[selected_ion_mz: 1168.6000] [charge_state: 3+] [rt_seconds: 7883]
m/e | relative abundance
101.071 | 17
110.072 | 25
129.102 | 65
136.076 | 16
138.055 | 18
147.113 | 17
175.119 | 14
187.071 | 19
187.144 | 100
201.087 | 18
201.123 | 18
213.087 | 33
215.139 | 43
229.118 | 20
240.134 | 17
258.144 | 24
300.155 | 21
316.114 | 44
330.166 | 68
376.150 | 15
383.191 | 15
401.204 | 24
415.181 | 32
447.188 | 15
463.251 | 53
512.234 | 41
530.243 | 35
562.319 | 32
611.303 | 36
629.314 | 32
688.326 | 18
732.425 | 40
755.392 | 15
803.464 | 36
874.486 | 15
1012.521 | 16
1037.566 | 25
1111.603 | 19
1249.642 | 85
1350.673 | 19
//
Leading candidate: TLDAEVVEKPAKEETVVENATPDYAAGLVSTQK isolated at M+1 (0.90)
Formula: C152H248N38O56 | Calculated monoisotopic mass: 3501.7726 Da | Bond coverage: 12 of 32 | Protein match: Negative elongation factor A (NELFA, Q9H3P2) | Stretches of unproven order: T1-L2, V7-T21, P22-D23, Y24-A25, G27-L28, S30-Q32
Peak identities:
* 147.113 = y1
* 463.251 = y4
* 562.319 = y5
* 732.425 = y7
* 803.464 = y8
* 1037.566 = y10
* 1249.642 = y12
* 215.139 = b2
* 330.166 = b3
* 401.204 = b4
* 530.243 = b5
* 629.314 = b6
* 129.102 = y1-H2O
* 258.144 = y2-NH3
* 383.191 = b4-H2O
* 512.234 = b5-H2O
* 611.303 = b6-H2O
* 187.144 = a2
* 187.071 = DA internal
* 201.087 = AE internal
* 201.123 = TV internal
* 213.087 = PD internal
* 229.118 = LD internal
* 300.155 = LDA internal
* 316.114 = DAE internal
* 376.150 = PDY internal
* 415.181 = DAEV internal
* 447.188 = PDYA internal
* 101.071 = immonium Q
* 136.076 = immonium Y

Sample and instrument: The specimen is from Homo sapiens. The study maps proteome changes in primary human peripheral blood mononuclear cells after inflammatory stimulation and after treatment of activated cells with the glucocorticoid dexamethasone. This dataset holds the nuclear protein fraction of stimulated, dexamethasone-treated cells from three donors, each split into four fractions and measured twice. Sample details: material: peripheral blood mononuclear cells; treatment: inflammatory stimulation plus dexamethasone; extract: nuclear proteins; method: Q Exactive LC-MS/MS. Enzymatic digestion was performed using trypsin. Note that fragmentation was by HCD.